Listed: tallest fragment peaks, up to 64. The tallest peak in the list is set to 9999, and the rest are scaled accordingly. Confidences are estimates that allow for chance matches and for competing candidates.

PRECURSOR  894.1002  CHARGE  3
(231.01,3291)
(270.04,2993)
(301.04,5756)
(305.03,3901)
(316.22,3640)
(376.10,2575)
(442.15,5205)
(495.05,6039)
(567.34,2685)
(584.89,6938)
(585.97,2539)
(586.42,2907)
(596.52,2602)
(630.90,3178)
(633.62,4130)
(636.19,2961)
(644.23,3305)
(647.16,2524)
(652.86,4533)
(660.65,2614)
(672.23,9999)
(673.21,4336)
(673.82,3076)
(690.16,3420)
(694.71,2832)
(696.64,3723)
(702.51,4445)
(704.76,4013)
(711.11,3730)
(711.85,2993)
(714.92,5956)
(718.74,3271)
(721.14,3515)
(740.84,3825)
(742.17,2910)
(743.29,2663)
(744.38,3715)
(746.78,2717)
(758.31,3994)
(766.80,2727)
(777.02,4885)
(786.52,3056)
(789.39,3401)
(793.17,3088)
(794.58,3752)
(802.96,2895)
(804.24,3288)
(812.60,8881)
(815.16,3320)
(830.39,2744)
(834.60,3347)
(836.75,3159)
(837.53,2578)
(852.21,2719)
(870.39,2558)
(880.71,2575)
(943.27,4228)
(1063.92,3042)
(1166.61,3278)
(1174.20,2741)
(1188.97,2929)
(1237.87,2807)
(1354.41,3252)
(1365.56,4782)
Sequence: AEDPATPADWSNAVQALEAATEPLGR (90%)
Molecular formula: C115H178N32O42
Matched intensity: 15%
Backbone bonds with an ion: 4 of 25
From protein: oligopeptidase A (dcp, Q0KBW6)
Protein positions: 46-71
Taxon: Cupriavidus necator
Residues the ladder does not order: A1-A16, E18-A20, T21-E22, P23-R26
What each peak is: 672.23 -> y6; 812.60 -> b16++; 442.15 -> y4; 673.21 -> y6 isotope; 943.27 -> y9; 1174.20 -> y23-H2O++

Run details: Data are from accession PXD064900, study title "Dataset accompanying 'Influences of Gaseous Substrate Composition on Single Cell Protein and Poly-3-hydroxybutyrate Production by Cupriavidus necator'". Origin (species): Cupriavidus necator H16. Cell lysis and trypsin digestion by pressure cycling; nanoLC 240 min on Ultimate 3000 with Orbitrap Fusion Lumos, data-dependent OT-IT acquisition; label-free quantification in Proteome Discoverer. Experimental condition: strain: H16 (ATCC 17699); material: cell pellet; medium: defined minimal medium DSM 55 modified. The enzyme used for digestion was trypsin. Acquisition was done on Orbitrap Fusion Lumos. Fragment tolerance: 0.5 m/z.